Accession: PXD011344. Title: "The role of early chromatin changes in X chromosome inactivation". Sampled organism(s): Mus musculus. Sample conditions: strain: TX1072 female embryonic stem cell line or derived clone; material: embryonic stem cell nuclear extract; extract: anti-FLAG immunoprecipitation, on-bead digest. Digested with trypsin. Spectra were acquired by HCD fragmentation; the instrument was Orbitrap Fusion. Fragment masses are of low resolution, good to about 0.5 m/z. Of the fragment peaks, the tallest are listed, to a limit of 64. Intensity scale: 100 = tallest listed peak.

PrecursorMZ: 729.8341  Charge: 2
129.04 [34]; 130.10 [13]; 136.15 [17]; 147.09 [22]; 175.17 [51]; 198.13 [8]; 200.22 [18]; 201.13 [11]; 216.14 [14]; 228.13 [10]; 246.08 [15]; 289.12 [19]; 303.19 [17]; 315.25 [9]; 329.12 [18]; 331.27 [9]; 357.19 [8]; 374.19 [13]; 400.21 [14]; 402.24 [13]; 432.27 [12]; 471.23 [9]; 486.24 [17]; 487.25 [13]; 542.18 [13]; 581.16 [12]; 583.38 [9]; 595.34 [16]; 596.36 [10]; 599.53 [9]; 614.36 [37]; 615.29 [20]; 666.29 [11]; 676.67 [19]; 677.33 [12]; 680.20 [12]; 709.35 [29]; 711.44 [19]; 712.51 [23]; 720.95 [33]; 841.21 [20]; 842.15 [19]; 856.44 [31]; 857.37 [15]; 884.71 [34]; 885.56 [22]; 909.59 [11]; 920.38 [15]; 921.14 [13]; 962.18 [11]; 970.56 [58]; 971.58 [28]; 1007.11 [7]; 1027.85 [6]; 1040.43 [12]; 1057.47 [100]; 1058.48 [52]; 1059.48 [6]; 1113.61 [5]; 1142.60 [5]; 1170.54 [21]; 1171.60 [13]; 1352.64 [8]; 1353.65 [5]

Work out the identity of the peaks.
136.15: imm. Y | 147.09: a2+ | 175.17: y1+ | 289.12: b3+ | 303.19: y2+ | 374.19: a4+ | 402.24: b4+ | 432.27: y3+ | 471.23: b5-H2O+ | 595.34: y4+ | 709.35: y5+ | 720.95: precursor-H2O++ | 856.44: y6+ | 857.37: y6+ isotope | 970.56: y7+ | 971.58: y7+ isotope | 1040.43: y8-NH3+ | 1057.47: y8+ | 1058.48: y8+ isotope | 1170.54: y9+ | 1171.60: y9+ isotope

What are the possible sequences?
SSNLSNFNYEQR
Reliability: almost certain, 99%

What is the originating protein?
Apoptosis inhibitor 5 (Api5, Q3UYQ4), residues 489 to 500.

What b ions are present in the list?
b3 and b4.